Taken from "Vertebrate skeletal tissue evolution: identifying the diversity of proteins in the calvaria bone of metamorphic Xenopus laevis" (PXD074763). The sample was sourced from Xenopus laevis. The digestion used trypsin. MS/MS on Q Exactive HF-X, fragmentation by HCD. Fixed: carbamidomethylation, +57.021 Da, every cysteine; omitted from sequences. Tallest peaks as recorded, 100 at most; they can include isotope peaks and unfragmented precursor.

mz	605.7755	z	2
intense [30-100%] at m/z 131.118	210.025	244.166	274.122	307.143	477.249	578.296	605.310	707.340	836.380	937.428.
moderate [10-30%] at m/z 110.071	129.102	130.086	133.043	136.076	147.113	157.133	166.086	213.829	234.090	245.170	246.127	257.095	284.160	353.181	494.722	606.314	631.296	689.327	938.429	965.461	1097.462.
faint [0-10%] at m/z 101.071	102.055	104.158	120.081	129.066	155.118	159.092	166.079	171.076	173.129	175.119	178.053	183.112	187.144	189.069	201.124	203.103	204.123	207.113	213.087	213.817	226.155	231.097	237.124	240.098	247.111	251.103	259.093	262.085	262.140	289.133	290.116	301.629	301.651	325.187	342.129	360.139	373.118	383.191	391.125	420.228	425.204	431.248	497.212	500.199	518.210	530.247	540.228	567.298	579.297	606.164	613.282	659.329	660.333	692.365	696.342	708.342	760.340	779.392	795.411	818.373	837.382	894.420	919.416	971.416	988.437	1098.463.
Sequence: LCTEETGLCK
Assignment confidence: 99%
Calculated monoisotopic mass: 1209.5370 Da | Share of listed intensity explained: 43% | Backbone bonds with an ion: 9 of 9 | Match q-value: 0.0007 | Measured neutral mass: 1209.536 Da | Residues whose order the peaks leave open: none
Explained peaks: y1 = 147.113 | y2 = 307.143 | y3 = 420.228 | y4 = 477.249 | y5 = 578.296 | y6 = 707.340 | y7 = 836.380 | y8 = 937.428 | y9 = 1097.462 | b2 = 274.122 | y1-18 = 129.102 | y1-17 = 130.086 | y2-18 = 289.133 | y2-17 = 290.116 | y6-18 = 689.327 | y7-18 = 818.373 | y8-18 = 919.416 | y9-18(2+) = 540.228 | a2 = 246.127 | int. TEE-18 = 342.129 | int. TEE = 360.139 | int. CTE-18 = 373.118 | int. CTE = 391.125 | immonium E = 102.055 | immonium C(cam) = 133.043 | y5 isotope = 579.297 | y6 isotope = 708.342 | y7 isotope = 837.382 | y8 isotope = 938.429 | y9 isotope = 1098.463